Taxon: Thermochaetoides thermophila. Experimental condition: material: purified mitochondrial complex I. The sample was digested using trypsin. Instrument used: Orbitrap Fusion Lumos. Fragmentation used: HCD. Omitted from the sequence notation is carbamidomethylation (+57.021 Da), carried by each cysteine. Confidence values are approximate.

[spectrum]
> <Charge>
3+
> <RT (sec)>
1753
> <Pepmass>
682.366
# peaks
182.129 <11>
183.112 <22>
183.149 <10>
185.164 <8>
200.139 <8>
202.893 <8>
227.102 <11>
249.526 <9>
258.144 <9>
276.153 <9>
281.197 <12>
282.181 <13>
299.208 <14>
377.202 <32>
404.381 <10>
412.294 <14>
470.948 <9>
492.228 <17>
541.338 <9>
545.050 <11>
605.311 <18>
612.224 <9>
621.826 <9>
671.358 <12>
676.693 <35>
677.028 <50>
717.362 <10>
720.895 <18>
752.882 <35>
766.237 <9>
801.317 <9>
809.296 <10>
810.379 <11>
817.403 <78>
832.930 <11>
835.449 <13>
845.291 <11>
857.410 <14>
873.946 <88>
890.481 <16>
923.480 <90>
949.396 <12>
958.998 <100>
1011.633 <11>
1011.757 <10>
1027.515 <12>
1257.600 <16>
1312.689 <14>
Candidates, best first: {"KAVIEASNRADSVVLDTEK": "99%"}
Modifications: none; Calculated monoisotopic mass: 2044.0800 Da; Cleavages seen: 13 of 18; Precursor neutral mass: 2044.076 Da; Order not fixed by the main ion series: S7-D11, E18-K19
Ions assigned:
mz,ion
958.998,y18^2
923.480,y17^2
873.946,y16^2
817.403,y15^2
677.028,prec-NH3^3 isotope
676.693,prec-NH3^3
752.882,y14^2
377.202,y3
183.112,b2-NH3
720.895,b14^2
605.311,y5
492.228,y4
890.481,y8
412.294,b4
299.208,b3
282.181,b3-NH3
281.197,b3-H2O
671.358,b13^2
182.129,b2-H2O
717.362,y13^2
276.153,y2
621.826,b12^2
258.144,y2-H2O
541.338,b5
200.139,b2